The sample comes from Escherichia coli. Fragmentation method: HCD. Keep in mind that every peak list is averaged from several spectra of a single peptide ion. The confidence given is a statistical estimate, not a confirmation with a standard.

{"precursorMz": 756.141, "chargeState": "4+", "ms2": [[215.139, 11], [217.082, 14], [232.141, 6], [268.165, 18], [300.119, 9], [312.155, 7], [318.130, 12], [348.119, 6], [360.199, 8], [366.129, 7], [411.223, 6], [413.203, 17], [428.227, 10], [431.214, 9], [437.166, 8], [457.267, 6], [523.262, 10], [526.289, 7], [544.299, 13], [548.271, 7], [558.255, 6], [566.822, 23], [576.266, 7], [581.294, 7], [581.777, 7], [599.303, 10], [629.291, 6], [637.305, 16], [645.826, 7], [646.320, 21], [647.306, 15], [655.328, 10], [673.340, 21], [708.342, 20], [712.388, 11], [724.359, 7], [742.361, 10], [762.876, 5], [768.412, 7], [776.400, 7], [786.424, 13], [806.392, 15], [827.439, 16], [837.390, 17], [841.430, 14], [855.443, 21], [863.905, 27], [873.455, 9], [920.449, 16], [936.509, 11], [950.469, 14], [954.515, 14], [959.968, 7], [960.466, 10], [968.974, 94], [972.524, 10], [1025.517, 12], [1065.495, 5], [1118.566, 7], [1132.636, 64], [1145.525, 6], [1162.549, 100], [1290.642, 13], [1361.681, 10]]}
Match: TDTLLEISVLPLDSYAKPDIEANYQGR
Est. probability: 99%
PTMs: none; Theoretical neutral mass: 3020.5342 Da; Intensity explained: 74%; Bonds covered: 24 of 26; Source protein: Outer membrane protein Slp (slp, P37194); Position in protein: 67-93; Species: Escherichia coli
Matched peaks:
int. TL 215.139
b2 217.082
y2 232.141
b3-H2O 300.119
b3 318.130
int. DSY-H2O 348.119
y3 360.199
int. DSY 366.129
b4-H2O 413.203
b4 431.214
int. DSYA 437.166
int. TLLE 457.267
y4 523.262
b5-H2O 526.289
b5 544.299
int. PLDSY 576.266
y10++ 581.777
y5 637.305
y11++ 645.826
y17+++ 646.320
int. PLDSYA 647.306
b6-H2O 655.328
b6 673.340
y6 708.342
y13++ 762.876
b7-H2O 768.412
b7 786.424
y14++ 806.392
y7 837.390
b8-H2O 855.443
y15++ 863.905
b8 873.455
y16++ 920.449
y8 950.469
b9-H2O 954.515
y17-H2O++ 959.968
y17-NH3++ 960.466
y17++ 968.974
b9 972.524
y18++ 1025.517
y9 1065.495
y20++ 1118.566
y10-NH3 1145.525
y10 1162.549
y11 1290.642
y12 1361.681